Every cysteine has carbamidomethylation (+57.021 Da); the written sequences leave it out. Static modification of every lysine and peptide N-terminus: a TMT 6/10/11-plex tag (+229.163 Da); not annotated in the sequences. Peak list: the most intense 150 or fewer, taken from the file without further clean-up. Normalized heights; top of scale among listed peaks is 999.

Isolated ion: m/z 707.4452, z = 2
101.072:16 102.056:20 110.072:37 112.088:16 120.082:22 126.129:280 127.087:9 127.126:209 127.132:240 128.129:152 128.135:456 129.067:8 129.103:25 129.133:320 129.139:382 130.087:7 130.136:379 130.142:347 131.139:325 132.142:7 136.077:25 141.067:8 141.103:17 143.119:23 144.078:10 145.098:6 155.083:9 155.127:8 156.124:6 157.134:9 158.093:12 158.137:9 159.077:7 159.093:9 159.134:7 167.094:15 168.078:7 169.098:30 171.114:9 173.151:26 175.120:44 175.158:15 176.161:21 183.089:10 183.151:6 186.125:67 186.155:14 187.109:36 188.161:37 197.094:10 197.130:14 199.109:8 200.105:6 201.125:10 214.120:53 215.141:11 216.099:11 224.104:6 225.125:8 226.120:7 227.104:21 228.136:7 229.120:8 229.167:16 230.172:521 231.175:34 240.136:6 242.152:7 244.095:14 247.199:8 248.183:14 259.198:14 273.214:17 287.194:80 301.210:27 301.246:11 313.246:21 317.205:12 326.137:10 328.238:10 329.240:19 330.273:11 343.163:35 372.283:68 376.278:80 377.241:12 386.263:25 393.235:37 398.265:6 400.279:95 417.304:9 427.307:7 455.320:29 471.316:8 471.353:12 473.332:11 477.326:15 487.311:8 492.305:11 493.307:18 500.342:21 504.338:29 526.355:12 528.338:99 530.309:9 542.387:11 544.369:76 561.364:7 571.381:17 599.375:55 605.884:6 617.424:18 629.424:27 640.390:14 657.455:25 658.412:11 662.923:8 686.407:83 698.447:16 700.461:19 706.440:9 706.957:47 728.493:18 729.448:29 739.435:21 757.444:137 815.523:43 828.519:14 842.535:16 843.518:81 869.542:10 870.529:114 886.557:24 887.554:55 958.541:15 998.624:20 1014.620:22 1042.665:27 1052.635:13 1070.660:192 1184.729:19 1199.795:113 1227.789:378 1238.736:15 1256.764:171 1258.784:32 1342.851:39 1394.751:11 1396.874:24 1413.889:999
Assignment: GLQASAIKPA
Confidence: 99%
Modifications: only the fixed ones; Calculated monoisotopic mass: 1412.8757 Da; Explained intensity: 75%; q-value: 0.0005; Measured neutral mass: 1412.876 Da; Order not shown by the fragments: none
Explained peaks: 101.072: imm(Q), 126.129: reporter ion, 127.126: reporter ion, 127.132: reporter ion, 128.129: reporter ion, 128.135: reporter ion, 129.133: reporter ion, 129.139: reporter ion, 130.136: reporter ion, 130.142: reporter ion, 131.139: reporter ion, 132.142: reporter ion 13C, 169.098: y2-H2O, 187.109: y2, 230.172: intact tag, 231.175: intact tag 13C, 259.198: a1, 287.194: b1, 372.283: a2, 400.279: b2, 500.342: a3, 526.355: y3-H2O, 528.338: b3, 542.387: AIK internal, 544.369: y3, 571.381: a4, 599.375: b4, 605.884: b8-NH3^2+, 629.424: SAIK internal, 657.455: y4, 658.412: a5, 662.923: b9^2+, 686.407: b5, 698.447: p-H2O^2+, 728.493: y5, 729.448: a6, 739.435: b6-H2O, 757.444: b6, 815.523: y6, 842.535: a7, 869.542: y7-NH3, 870.529: b7, 886.557: y7, 1014.620: y8, 1199.795: a8, 1227.789: b8, 1413.889: p

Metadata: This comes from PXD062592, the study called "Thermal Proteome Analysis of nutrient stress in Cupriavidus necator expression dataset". This sample is of Cupriavidus necator H16 origin. The sample: strain: H16; material: cells. The peptides result from digestion with trypsin. For these measurements the instrument was Q Exactive. Processing: isotope clusters collapsed and converted to charge 1; other peaks left as measured.